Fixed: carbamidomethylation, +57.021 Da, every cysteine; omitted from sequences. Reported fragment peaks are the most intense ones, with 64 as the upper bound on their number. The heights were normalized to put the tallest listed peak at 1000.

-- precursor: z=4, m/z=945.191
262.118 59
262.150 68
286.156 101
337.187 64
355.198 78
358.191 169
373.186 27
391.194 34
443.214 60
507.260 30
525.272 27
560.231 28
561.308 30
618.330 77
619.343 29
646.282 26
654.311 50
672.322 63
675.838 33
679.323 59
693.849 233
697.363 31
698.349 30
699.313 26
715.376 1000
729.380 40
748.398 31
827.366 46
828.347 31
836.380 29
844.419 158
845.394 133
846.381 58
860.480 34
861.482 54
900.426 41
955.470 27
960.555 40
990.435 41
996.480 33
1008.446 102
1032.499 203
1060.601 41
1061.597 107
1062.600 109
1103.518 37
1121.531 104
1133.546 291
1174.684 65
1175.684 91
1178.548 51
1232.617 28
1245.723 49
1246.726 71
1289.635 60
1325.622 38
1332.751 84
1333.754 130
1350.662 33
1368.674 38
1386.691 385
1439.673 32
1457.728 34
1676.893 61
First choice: VWSGTDAQYLGFNFNVMDSSTAPGVTSTEPGGLESR
Reliability: near certain
Formula: C164H245N43O58S; Explained intensity: 65%
Assigned peaks: internal FN 262.118, y(2) 262.150, b(2) 286.156, internal PGVT 355.198, y(7) 2+ 358.191, b(3) 373.186, y(3) 391.194, b(6) 646.282, y(14) 2+ 693.849, y(7)-H2O 697.363, y(7)-NH3 698.349, b(7)-H2O 699.313, y(7) 715.376, b(8)-H2O 827.366, b(8)-NH3 828.347, y(8) 844.419, b(9)-H2O 990.435, b(9) 1008.446, y(10) 1032.499, b(10)-H2O 1103.518, b(10) 1121.531, y(11) 1133.546, b(11) 1178.548, y(12) 1232.617, y(13) 1289.635, b(12) 1325.622, y(14)-H2O 1368.674, y(14) 1386.691, b(13) 1439.673, y(15) 1457.728

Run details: Digest: trypsin. Spectra were acquired on Q Exactive.